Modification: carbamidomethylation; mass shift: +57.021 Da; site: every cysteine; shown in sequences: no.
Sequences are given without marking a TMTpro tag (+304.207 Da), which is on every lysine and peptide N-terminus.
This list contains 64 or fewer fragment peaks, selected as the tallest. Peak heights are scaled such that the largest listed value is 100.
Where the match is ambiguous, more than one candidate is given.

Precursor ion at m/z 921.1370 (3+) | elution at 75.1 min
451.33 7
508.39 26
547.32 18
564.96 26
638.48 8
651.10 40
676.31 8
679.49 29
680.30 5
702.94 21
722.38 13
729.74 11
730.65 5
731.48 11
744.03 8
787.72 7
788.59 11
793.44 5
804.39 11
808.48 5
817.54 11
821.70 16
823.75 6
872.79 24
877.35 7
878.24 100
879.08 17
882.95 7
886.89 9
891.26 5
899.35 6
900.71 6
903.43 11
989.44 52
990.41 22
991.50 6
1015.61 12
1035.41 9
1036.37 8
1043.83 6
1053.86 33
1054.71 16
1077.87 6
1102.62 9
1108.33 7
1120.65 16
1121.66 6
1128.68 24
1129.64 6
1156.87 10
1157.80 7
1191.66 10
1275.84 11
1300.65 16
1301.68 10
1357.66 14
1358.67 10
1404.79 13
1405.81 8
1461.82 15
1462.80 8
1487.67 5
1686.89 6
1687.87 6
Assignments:
m/z 508.39: b7++
m/z 547.32: y4
m/z 564.96: b8++
m/z 638.48: b9++
m/z 651.10: y11++
m/z 676.31: y5
m/z 679.49: y12++
m/z 702.94: b10++
m/z 722.38: b11-H2O++
m/z 731.48: b11++
m/z 744.03: y13++
m/z 788.59: b5
m/z 804.39: y6
m/z 808.48: y14-H2O++
m/z 817.54: y14++
m/z 821.70: b13-H2O++
m/z 878.24: b14-H2O++
m/z 886.89: b14++
m/z 989.44: y8
m/z 990.41: y8 13C
m/z 1015.61: b7
m/z 1043.83: b17++
m/z 1102.62: y9
m/z 1128.68: b8
m/z 1129.64: b8 13C
m/z 1156.87: b19-H2O++
m/z 1275.84: b9
m/z 1300.65: y11
m/z 1301.68: y11 13C
m/z 1357.66: y12
m/z 1358.67: y12 13C
m/z 1404.79: b10
m/z 1405.81: b10 13C
m/z 1461.82: b11
m/z 1462.80: b11 13C
Proposed peptide: ELPGSQVIFEGPTLGQQEDQER [confident, 99%]
Modified residues: only the fixed ones
Share of listed intensity explained: 70%
Cleavages seen: 11 of 21
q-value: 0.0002
Source protein: Na(+)/citrate cotransporter (SLC13A5, Q86YT5)
Position in protein: 180-201
Neutral mass: 2760.389 Da
Order taken from the database: E1-S5, Q6-V7, P12-T13, G15-Q16, D19-R22

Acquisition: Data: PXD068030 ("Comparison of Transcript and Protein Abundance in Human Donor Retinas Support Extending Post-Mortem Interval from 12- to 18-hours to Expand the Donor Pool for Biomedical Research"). The sample under study is from Homo sapiens. The sample: material: retina (macular punch inferior to fovea); mixed in multiplex: post-mortem interval 12 h and 18 h, 7 donors; fraction: high pH fraction 21% acetonitrile. Proteins were digested with trypsin. Spectra were recorded on Orbitrap Eclipse using CID fragmentation. Fragments were measured at unit resolution, so match them within 0.5 m/z.